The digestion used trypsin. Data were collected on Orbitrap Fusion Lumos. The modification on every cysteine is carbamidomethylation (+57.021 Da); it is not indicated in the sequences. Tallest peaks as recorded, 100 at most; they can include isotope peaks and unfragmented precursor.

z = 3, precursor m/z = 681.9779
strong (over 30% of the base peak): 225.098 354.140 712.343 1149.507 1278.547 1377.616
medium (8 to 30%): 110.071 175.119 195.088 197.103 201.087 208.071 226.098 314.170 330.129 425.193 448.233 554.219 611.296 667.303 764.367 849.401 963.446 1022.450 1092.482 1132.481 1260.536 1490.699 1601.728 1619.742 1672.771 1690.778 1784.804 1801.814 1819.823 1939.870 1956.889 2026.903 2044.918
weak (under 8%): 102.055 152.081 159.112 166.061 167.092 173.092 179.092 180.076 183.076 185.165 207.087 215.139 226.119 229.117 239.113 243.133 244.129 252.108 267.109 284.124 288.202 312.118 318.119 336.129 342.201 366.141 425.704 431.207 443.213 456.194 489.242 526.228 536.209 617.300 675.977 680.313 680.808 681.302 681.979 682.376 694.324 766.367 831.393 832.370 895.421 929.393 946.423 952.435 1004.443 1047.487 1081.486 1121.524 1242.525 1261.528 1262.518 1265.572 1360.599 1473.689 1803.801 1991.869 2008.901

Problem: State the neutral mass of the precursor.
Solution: 2042.912 Da, i.e. (m/z − 1.00728) × 3.

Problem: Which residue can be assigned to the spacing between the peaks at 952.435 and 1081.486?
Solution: Difference 129.051, in line with glutamate (E) (residue mass 129.043).

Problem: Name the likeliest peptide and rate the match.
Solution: SHEAEIVEGENHTYCIR - almost certain

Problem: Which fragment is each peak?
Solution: 175.119 y1 +R | 288.202 y2 +I | 448.233 y3 +C | 611.296 y4 +Y | 712.343 y5 +T | 849.401 y6 +H | 963.446 y7 +N | 1092.482 y8 +E | 1149.507 y9 +G | 1278.547 y10 +E | 1377.616 y11 +V | 1490.699 y12 +I | 1619.742 y13 +E | 1690.778 y14 +A | 1819.823 y15 +E | 1956.889 y16 +H | 225.098 b2 +SH | 354.140 b3 +E | 554.219 b5 +AE | 667.303 b6 +I | 766.367 b7 +V | 895.421 b8 +E | 952.435 b9 +G | 1081.486 b10 +E | 431.207 y3-NH3 | 831.393 y6-H2O | 832.370 y6-NH3 | 946.423 y7-NH3 | 1132.481 y9-NH3 | 1260.536 y10-H2O | 1360.599 y11-NH3 | 680.313 y11-H2O²⁺ | 1473.689 y12-NH3 | 1601.728 y13-H2O | 1672.771 y14-H2O | 1801.814 y15-H2O | 1939.870 y16-NH3 | 207.087 b2-H2O | 336.129 b3-H2O | 536.209 b5-H2O | 197.103 a2 | 526.228 a5 | 675.977 parent-H2O³⁺ | 681.979 parent³⁺ | 173.092 int(EA-CO) | 183.076 int(EA-H2O) | 201.087 int(EA) | 215.139 int(EI-CO) | 229.117 int(VE) | 239.113 int(HT) | 243.133 int(EI) | 252.108 int(NH) | 267.109 int(HE) | 312.118 int(EAE-H2O) | 314.170 int(AEI) | 330.129 int(EAE) | 342.201 int(EIV) | 443.213 int(EAEI) | 102.055 imm E | 110.071 imm H | 226.098 b2 isotope | 680.808 y11-H2O²⁺ isotope